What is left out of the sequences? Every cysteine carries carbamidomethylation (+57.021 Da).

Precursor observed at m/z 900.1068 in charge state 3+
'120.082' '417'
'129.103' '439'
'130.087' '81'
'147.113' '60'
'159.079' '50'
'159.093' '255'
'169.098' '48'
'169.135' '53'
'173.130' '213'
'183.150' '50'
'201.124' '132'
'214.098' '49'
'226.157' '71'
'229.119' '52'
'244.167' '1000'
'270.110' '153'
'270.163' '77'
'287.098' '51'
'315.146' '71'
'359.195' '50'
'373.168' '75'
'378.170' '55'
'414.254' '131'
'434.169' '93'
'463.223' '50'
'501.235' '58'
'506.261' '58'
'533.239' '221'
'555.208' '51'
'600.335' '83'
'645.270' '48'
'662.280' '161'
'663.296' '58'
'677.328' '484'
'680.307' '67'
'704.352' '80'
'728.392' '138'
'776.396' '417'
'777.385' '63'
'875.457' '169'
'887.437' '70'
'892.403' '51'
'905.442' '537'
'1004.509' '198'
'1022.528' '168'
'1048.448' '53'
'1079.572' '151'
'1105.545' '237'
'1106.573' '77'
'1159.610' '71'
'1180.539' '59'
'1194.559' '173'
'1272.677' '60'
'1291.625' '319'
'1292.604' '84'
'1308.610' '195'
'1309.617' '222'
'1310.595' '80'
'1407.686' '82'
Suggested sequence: KVWWQFFGDNVGETVEVGNFDPK
Confidence: secure
Competing matches: none
Monoisotopic mass: 2697.2864 Da | Matched intensity: 77% | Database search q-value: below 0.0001
Fragment annotation:
120.082 immonium F
129.103 y1-H2O+
130.087 y1-NH3+
147.113 y1+
159.093 immonium W
173.130 internal TV-CO
201.124 internal TV
226.157 y2-H2O+
229.119 internal VE
244.167 y2+
287.098 internal GDN
315.146 internal WQ
359.195 y3+
373.168 internal WW
414.254 b3+
434.169 internal FGDN
506.261 y4+
600.335 b4+
677.328 y6+
704.352 b11++
728.392 b5+
776.396 y7+
875.457 b6+
887.437 y8-H2O+
905.442 y8+
1004.509 y9+
1022.528 b7+
1105.545 y10+
1194.559 b9+
1291.625 y12+
1308.610 b10+
1309.617 b10+ 13C
1407.686 b11+

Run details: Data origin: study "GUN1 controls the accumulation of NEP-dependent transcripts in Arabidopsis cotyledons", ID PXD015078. Taxonomy: Arabidopsis thaliana. Sample details: strain: Col-0; genotype: wild type; material: seedlings (cotyledons); treatment: none (no lincomycin); time: 6 days after sowing; extract: soluble protein fraction. Proteolytic enzyme: trypsin. What were the spectra measured on? Q Exactive.